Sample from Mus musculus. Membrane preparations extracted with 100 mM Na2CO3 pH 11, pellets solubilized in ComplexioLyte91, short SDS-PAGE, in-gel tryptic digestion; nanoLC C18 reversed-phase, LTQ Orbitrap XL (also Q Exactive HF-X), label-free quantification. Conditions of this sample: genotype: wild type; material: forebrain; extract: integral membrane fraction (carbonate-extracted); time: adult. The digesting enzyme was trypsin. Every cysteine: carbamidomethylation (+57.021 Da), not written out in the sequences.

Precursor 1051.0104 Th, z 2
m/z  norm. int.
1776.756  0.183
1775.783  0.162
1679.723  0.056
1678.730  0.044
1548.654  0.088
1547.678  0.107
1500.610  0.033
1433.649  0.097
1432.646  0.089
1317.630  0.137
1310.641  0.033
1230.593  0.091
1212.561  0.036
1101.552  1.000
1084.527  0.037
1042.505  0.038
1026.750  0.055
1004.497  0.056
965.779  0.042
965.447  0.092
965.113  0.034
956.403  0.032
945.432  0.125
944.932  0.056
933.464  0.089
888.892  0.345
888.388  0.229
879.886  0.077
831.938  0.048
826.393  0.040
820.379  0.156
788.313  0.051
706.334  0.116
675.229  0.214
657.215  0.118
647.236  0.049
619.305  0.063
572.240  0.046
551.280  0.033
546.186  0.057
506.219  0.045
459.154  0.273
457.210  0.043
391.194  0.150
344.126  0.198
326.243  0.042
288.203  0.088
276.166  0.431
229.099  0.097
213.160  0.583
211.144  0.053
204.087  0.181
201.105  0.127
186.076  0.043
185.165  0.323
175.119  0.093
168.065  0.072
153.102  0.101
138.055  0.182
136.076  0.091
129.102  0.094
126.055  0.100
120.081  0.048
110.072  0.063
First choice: LVLPMDDSEPALNSLDDTR (very strong, 99%)
Modifications: none
Chemical formula: C88H145N23O34S
Precursor mass error: +0.8 ppm
Explained intensity: 74%
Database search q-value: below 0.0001
Protein's organism: Mus musculus
Fragment ions:
ion	m/z
y1	175.119
a2	185.165
internal PM-CO	201.105
internal LP	211.144
b2	213.160
internal PM	229.099
y2	276.166
b3	326.243
internal PMD	344.126
y3	391.194
internal LPMD	457.210
internal PMDD	459.154
y4	506.219
internal PMDDS	546.186
y10++	551.280
y5	619.305
internal PMDDSE	675.229
y6	706.334
y7	820.379
y16-NH3++	879.886
y16++	888.388
y16++ isotope	888.892
y8	933.464
y17++	944.932
y17++ isotope	945.432
y9	1004.497
parent-NH3++	1042.505
y10-NH3	1084.527
y10	1101.552
y11	1230.593
y12	1317.630
y13	1432.646
y13 isotope	1433.649
y14	1547.678
y15	1678.730
y15 isotope	1679.723
y16	1775.783